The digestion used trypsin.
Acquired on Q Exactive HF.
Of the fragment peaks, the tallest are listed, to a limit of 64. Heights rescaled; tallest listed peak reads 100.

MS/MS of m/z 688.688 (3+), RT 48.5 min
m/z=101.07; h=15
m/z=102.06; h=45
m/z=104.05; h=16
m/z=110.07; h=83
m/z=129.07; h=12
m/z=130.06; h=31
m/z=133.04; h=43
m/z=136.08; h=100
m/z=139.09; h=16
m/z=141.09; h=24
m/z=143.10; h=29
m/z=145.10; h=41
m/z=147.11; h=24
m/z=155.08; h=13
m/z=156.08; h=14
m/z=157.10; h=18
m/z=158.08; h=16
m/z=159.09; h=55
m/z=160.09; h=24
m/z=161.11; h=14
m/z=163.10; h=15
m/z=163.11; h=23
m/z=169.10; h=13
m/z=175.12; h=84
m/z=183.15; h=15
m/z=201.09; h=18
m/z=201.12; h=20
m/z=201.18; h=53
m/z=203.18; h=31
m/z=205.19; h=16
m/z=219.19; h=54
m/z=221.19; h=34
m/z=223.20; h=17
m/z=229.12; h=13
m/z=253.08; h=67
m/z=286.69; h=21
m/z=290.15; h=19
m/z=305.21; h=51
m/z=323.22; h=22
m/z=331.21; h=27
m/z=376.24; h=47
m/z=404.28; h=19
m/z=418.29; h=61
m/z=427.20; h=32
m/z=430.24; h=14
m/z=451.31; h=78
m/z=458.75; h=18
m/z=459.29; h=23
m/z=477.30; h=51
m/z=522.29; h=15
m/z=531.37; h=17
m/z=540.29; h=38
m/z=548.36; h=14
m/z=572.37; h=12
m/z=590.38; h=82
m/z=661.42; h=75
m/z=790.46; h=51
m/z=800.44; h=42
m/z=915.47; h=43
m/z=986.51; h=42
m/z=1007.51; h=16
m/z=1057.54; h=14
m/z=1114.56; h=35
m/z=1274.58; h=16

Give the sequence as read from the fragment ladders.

Precursor m/z 688.688, charge 3+, neutral mass 2063.042 Da.

y ions read from the C-terminal end; the starting point is water plus a proton (19.018):
y1 175.12: +156.10 = R
y2 290.15: +115.03 = D
y3 427.20: +137.05 = H
y4 540.29: +113.09 = L/I
y6 800.44: +260.15 = a gap consistent with F + L/I
y7 915.47: +115.03 = D
y8 986.51: +71.04 = A
y9 1057.54: +71.03 = A
y10 1114.56: +57.02 = G
y11 1274.58: +160.02 = C(+57.02)
From the final y ion to the whole peptide (MH+): 789.47 = a stretch of undetermined residues

Reading from the N-terminal end, the b series starts at a proton (1.007):
b2 477.30: +476.29 = a gap consistent with A + T, after taking off the terminal +304.21
b3 590.38: +113.08 = L/I
b4 661.42: +71.04 = A
b5 790.46: +129.04 = E
b7 1007.51: +217.05 = a gap consistent with C(+57.02) + G

Partial sequence: (476.29 Da)LAEC[+57.0215]GAAD(260.15 Da)LHDR. Leu and Ile weigh the same, so both are written L.

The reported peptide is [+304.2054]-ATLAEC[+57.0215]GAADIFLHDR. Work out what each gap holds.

[+304.2054]-AT weighs 476.290, for the gap of 476.29.
IF weighs 260.152, for the gap of 260.15.
Calculated mass 2063.041 Da; observed 2063.042 Da.

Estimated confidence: secure
Ions assigned: 102.06 immonium E, 110.07 immonium H, 133.04 immonium C(cam), 175.12 y1, 290.15 y2, 427.20 y3, 459.29 b2-H2O, 477.30 b2, 540.29 y4, 572.37 b3-H2O, 590.38 b3, 661.42 b4, 790.46 b5, 800.44 y6, 915.47 y7, 986.51 y8, 1007.51 b7, 1057.54 y9, 1114.56 y10, 1274.58 y11